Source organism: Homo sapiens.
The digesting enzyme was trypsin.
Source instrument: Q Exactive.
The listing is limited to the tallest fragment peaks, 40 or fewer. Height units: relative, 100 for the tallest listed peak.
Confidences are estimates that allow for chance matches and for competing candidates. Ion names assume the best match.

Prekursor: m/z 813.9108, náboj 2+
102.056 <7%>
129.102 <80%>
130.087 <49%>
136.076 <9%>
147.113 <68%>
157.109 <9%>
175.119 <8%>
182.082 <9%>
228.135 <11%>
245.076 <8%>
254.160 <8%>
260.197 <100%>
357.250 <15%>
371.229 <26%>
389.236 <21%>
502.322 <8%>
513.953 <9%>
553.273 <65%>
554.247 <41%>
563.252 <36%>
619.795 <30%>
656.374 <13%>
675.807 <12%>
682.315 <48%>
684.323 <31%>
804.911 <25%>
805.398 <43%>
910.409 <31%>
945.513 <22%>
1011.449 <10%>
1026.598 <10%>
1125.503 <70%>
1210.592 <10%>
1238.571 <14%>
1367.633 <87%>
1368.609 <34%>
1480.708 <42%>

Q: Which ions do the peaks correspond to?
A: 147.113: y1+ +K; 260.197: y2+ +L; 389.236: y3+ +E; 502.322: y4+ +L; 945.513: y8+; 254.160: b2+ +RP; 553.273: b5+ +SPD; 682.315: b6+ +E; 910.409: b8+ +PM; 1011.449: b9+ +T; 1125.503: b10+ +N; 563.252: b10++; 1238.571: b11+ +L; 619.795: b11++; 1367.633: b12+ +E; 684.323: b12++; 1480.708: b13+ +L; 129.102: y1-H2O+; 130.087: y1-NH3+; 371.229: y3-H2O+; 554.247: b10-H2O++; 675.807: b12-NH3++; 1210.592: a11+; 804.911: precursor-H2O++; 805.398: precursor-NH3++; 228.135: internal NL; 245.076: internal DE; 102.056: imm. E

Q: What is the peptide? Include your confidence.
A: RPSPDEPMTNLELK
Conf.: 99%